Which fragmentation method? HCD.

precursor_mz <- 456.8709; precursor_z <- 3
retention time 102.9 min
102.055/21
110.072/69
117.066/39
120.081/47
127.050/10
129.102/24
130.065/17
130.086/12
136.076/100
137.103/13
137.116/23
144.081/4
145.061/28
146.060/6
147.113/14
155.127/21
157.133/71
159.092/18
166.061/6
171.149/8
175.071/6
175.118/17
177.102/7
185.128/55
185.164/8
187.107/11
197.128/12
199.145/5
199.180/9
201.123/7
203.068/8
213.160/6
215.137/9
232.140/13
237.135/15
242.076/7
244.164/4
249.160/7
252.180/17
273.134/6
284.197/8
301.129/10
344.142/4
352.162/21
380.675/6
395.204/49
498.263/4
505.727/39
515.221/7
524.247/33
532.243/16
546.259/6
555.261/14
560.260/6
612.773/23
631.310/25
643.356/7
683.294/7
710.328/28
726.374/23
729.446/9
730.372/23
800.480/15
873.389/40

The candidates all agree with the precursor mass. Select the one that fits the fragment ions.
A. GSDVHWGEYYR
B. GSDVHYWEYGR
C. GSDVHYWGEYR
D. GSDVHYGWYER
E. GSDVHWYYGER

B, GSDVHYWEYGR. How many b and y ions does each candidate match? 6 for A, 10 for B, 8 for C, 7 for D and 7 for E.

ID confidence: 99%
Marked peaks:
y1+ 175.118
y2+ 232.140
y3+ 395.204
y4+ 524.247
y5+ 710.328
y6+ 873.389
y7++ 505.727
y8++ 555.261
y9++ 612.773
b2+ 145.061
y8-H2O++ 546.259
b2-H2O+ 127.050
b3-H2O+ 242.076
a2+ 117.066
internal SD-CO 175.071
internal SD 203.068
internal VH 237.135
internal HY-CO 273.134
internal HY 301.129
internal DVH 352.162
internal DVHY 515.221
imm. E 102.055
imm. H 110.072
imm. Y 136.076
imm. W 159.092